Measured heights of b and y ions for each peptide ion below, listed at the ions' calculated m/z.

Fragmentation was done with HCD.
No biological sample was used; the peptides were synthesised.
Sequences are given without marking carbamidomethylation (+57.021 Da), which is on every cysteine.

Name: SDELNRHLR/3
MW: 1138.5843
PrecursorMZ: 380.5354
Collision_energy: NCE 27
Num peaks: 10
175.119 10 y1
203.066 14 b2
288.203 3 y2
291.185 2 y4²⁺
332.109 3 b3
348.207 14 y5²⁺
404.749 36 y6²⁺
425.262 6 y3
469.270 100 y7²⁺
526.783 81 y8²⁺

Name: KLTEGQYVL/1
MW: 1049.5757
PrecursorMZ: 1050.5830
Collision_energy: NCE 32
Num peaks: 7
242.186 11 b2
343.234 16 b3
472.277 31 b4
529.298 16 b5
657.357 62 b6
820.420 97 b7
919.488 100 b8

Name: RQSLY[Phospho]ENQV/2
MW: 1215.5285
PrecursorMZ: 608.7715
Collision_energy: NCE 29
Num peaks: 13
118.086 3 y1
246.145 14 y2
285.167 22 b2
364.660 17 b5²⁺
372.199 15 b3
429.181 5 b6²⁺
485.283 92 b4
486.203 31 b7²⁺
550.232 80 b8²⁺
728.313 100 b5
857.355 74 b6
971.398 66 b7
1099.457 16 b8

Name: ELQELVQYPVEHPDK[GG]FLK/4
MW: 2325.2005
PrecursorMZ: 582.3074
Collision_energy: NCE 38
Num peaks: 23
147.113 24 y1
243.134 12 b2
260.197 12 y2
371.193 29 b3
407.265 6 y3
431.245 7 y6²⁺
441.907 9 y10³⁺
499.775 11 y7²⁺
500.235 33 b4
564.296 10 y8²⁺
613.319 21 b5
613.830 13 y9²⁺
649.403 19 y4
662.356 78 y10²⁺
712.388 7 b6
743.888 13 y11²⁺
764.430 12 y5
840.446 4 b7
861.483 100 y6
998.542 18 y7
1127.584 15 y8
1226.653 8 y9
1323.706 9 y10

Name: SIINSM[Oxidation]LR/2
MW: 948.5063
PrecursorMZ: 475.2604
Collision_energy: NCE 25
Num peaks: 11
175.119 3 y1
201.123 58 b2
288.203 3 y2
314.207 7 b3
375.202 32 y6²⁺
428.250 1 b4
431.744 2 y7²⁺
435.238 3 y3
522.270 22 y4
636.313 68 y5
749.397 100 y6

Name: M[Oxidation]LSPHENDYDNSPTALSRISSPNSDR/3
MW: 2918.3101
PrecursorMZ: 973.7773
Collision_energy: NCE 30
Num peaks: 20
175.119 46 y1
261.127 62 b2
348.159 31 b3
582.270 15 b5
711.313 15 b6
750.892 15 y14²⁺
794.408 15 y15²⁺
851.429 77 y16²⁺
875.422 15 y8
908.943 15 y17²⁺
940.383 15 b8
990.474 77 y18²⁺
1047.988 23 y19²⁺
1105.009 62 y20²⁺
1166.529 15 b21²⁺
1169.531 62 y21²⁺
1218.473 8 b10
1238.060 23 y22²⁺
1286.587 100 y23²⁺
1330.103 23 y24²⁺

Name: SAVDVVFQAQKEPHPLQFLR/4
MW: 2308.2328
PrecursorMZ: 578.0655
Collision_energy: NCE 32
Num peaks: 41
159.076 75 b2
175.119 11 y1
258.145 14 b3
288.203 3 y2
373.172 13 b4
387.237 21 y6²⁺
435.271 5 y3
455.767 10 y7²⁺
472.240 5 b5
488.609 2 y12³⁺
504.293 36 y8²⁺
531.295 4 y13³⁺
545.283 2 b15³⁺
563.330 15 y4
568.814 6 y9²⁺
571.309 3 b6
580.318 37 y14³⁺
613.341 33 y15³⁺
632.862 13 y10²⁺
646.363 26 y16³⁺
676.414 7 y5
684.706 57 y17³⁺
696.891 12 y11²⁺
712.381 2 b19³⁺
717.729 34 y18³⁺
732.410 63 y12²⁺
741.408 2 y19³⁺
773.467 100 y6
796.439 29 y13²⁺
869.973 57 y14²⁺
910.526 5 y7
919.507 18 y15²⁺
969.041 3 y16²⁺
1007.578 43 y8
1011.526 5 b18²⁺
1026.555 3 y17²⁺
1045.531 9 b10
1136.621 15 y9
1264.716 3 y10
1392.775 2 y11
1463.812 2 y12

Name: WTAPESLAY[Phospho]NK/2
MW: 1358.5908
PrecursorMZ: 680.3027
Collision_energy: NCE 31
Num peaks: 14
147.113 4 y1
261.156 5 y2
288.134 20 b2
359.171 3 b3
501.221 55 y8²⁺
504.185 17 y3
536.739 21 y9²⁺
575.223 26 y4
688.307 10 y5
775.339 30 y6
904.381 10 y7
1001.434 100 y8
1072.471 43 y9
1173.519 15 y10

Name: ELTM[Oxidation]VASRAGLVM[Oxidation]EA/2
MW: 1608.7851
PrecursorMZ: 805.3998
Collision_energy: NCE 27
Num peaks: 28
219.098 8 y2
243.134 13 b2
344.182 8 b3
366.133 100 y3
465.201 18 y4
491.217 15 b4
516.761 6 b10²⁺
560.295 3 y11²⁺
573.303 13 b11²⁺
590.285 18 b5
622.837 9 b12²⁺
635.307 4 y6
661.323 6 b6
684.336 9 y13²⁺
696.355 11 b13²⁺
706.344 8 y7
760.876 9 b14²⁺
862.445 13 y8
904.456 15 b8
949.477 41 y9
975.493 14 b9
1020.514 66 y10
1032.514 7 b10
1119.583 27 y11
1145.598 38 b11
1244.667 47 b12
1266.618 13 y12
1391.702 6 b13

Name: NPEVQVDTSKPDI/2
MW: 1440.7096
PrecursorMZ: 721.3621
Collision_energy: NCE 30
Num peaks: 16
212.103 88 b2
341.146 89 b3
344.182 100 y3
440.214 52 b4
472.277 20 y4
559.309 16 y5
568.273 25 b5
660.356 30 y6
664.341 48 y12²⁺
667.341 21 b6
775.383 54 y7
874.452 41 y8
970.448 9 b9
1002.510 54 y9
1101.579 36 y10
1230.621 12 y11

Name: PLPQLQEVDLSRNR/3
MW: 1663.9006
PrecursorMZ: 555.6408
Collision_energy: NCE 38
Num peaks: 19
175.119 13 y1
211.144 19 b2
289.162 5 y2
323.193 29 y5²⁺
380.707 3 y6²⁺
430.241 10 y7²⁺
494.762 7 y8²⁺
532.295 2 y4
558.791 19 y9²⁺
615.333 60 y10²⁺
645.379 17 y5
679.363 33 y11²⁺
727.889 100 y12²⁺
760.406 3 y6
784.431 5 y13²⁺
859.474 3 y7
988.517 2 y8
1116.576 1 y9
1229.660 1 y10

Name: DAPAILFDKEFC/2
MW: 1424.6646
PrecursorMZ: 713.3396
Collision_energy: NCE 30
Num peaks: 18
179.048 71 y1
187.071 12 b2
284.124 44 b3
326.117 31 y2
355.161 91 b4
468.245 42 b5
581.329 12 b6
583.254 18 y4
620.308 52 y10²⁺
698.281 41 y5
728.398 6 b7
845.350 88 y6
958.434 100 y7
1071.518 35 y8
1100.562 12 b10
1142.555 18 y9
1239.608 7 y10
1247.631 5 b11

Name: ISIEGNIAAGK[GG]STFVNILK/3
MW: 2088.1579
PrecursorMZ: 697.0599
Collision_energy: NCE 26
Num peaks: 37
147.113 6 y1
201.123 58 b2
260.197 11 y2
314.207 4 b3
373.281 4 y3
443.250 12 b4
487.324 12 y4
500.271 2 b5
582.343 6 y9²⁺
584.820 1 b11²⁺
586.392 7 y5
610.854 17 y10²⁺
614.314 7 b6
628.336 2 b12²⁺
646.372 19 y11²⁺
681.891 19 y12²⁺
727.398 5 b7
733.461 13 y6
738.433 9 y13²⁺
795.454 9 y14²⁺
798.436 3 b8
823.965 68 y15²⁺
834.508 13 y7
858.949 3 b16²⁺
869.473 2 b9
888.486 92 y16²⁺
915.491 3 b17²⁺
921.540 33 y8
926.494 1 b10
945.028 96 y17²⁺
972.033 1 b18²⁺
988.544 100 y18²⁺
1163.678 3 y9
1220.700 15 y10
1291.737 11 y11
1362.774 12 y12
1475.858 1 y13